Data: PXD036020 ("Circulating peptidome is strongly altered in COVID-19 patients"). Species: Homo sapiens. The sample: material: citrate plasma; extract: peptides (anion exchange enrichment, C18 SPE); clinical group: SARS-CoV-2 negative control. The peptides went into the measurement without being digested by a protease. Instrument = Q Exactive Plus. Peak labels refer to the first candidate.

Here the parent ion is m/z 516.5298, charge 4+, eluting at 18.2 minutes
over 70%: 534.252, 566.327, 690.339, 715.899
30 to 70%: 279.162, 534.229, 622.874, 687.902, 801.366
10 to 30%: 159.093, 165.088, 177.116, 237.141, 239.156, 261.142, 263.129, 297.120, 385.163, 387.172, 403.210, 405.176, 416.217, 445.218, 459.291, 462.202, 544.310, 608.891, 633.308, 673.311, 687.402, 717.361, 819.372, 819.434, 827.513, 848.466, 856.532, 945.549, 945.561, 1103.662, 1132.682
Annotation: imm. W at 159.09, y3+ at 403.21, y4+ at 534.25, b9++ at 566.33, b10++ at 622.87, y5+ at 633.31, y6-NH3+ at 673.31, y6+ at 690.34, b12++ at 715.90, y7-H2O+ at 801.37, y7+ at 819.37, b8+ at 945.56
Leading candidate: VRVSRFVTWIEGVMRNN
Conf.: good, 90%
Modifications: none | Elemental formula: C91H147N29O24S | Monoisotopic mass: 2062.0894 Da | Cleavages seen: 7 of 16 | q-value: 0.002 | Protein: Plasminogen (PLG, P00747) | Position in protein: 794-810 | Protein's organism: Homo sapiens | Residues the ladder does not order: V1-T8, R15-N17